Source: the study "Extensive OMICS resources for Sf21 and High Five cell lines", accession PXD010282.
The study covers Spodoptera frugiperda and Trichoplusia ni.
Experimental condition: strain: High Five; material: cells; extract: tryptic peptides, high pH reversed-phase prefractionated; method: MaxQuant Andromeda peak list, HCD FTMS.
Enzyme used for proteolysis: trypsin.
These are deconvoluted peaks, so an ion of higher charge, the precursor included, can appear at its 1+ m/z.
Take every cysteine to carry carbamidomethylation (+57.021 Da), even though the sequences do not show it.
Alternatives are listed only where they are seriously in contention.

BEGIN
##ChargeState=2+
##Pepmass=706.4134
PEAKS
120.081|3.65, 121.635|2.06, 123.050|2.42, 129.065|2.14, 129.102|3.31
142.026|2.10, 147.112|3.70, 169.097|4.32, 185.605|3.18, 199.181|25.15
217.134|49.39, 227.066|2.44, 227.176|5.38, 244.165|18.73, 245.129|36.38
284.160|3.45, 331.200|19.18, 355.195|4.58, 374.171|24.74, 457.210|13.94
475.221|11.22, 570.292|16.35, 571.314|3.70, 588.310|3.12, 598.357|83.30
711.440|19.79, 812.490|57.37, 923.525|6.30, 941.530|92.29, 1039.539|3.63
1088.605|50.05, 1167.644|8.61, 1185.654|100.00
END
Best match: LLPFETIPAVSPK
Confidence in the match: near certain
Molecular formula: C68H110N14O18
Monoisotopic mass: 1410.8123 Da
Error: -0.0 ppm
Explained intensity: 91%
Cleavages seen: 9 of 12
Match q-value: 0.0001
From protein: Large ribosomal subunit protein mL49 (LOC113503914, A0A7E5WME9)
Residues: 108-120
Species: Trichoplusia ni
Precursor neutral mass: 1410.812 Da
Order not fixed by the main ion series: P8-V10
Labelled peaks:
147.112 → y1
244.165 → y2
331.200 → y3
598.357 → y6
711.440 → y7
812.490 → y8
941.530 → y9
1088.605 → y10
1185.654 → y11
227.176 → b2
129.102 → y1-18
923.525 → y9-18
1167.644 → y11-18
199.181 → a2
169.097 → int. PA
217.134 → int. PF-28
245.129 → int. PF
284.160 → int. VSP
374.171 → int. PFE
475.221 → int. PFET
120.081 → imm(F)